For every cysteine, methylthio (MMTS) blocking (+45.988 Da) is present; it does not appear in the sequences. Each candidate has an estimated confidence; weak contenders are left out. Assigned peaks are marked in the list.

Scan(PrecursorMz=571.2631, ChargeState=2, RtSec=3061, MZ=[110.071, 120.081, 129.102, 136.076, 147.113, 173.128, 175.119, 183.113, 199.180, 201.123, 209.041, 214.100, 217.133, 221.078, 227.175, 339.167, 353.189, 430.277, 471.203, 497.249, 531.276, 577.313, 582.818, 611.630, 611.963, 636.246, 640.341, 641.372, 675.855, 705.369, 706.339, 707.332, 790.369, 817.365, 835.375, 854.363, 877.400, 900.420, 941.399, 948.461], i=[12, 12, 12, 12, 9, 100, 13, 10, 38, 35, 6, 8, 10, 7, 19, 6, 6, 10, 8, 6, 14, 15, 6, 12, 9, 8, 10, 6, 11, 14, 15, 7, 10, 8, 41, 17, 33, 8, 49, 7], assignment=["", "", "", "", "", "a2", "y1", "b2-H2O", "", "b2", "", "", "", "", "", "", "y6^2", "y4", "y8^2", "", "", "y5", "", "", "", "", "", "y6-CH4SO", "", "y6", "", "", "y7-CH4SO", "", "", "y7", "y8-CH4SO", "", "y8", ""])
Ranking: {"SLSCQM(ox)AALR": "99%"}
PTMs: oxidation on M6 | Chemical formula: C44H80N14O15S3 | Theoretical neutral mass: 1140.5090 Da | Precursor mass error: +2.3 ppm | Bonds covered: 6 of 9 | Protein: Asialoglycoprotein receptor 1 (Asgr1, P02706) | Position in protein: 135-144 | Species: Rattus norvegicus | Measured neutral mass: 1140.512 Da | Order not fixed by the main ion series: S1-L2, A7-L9

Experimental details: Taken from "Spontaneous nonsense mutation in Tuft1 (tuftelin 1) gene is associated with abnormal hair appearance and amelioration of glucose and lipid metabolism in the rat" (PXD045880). Sample: Rattus norvegicus. Sample details: strain: BXH6 recombinant inbred; material: liver; genotype: Tuft1 nonsense mutant. The enzyme used for digestion was trypsin. Run on Orbitrap Exploris 480, fragmented with HCD.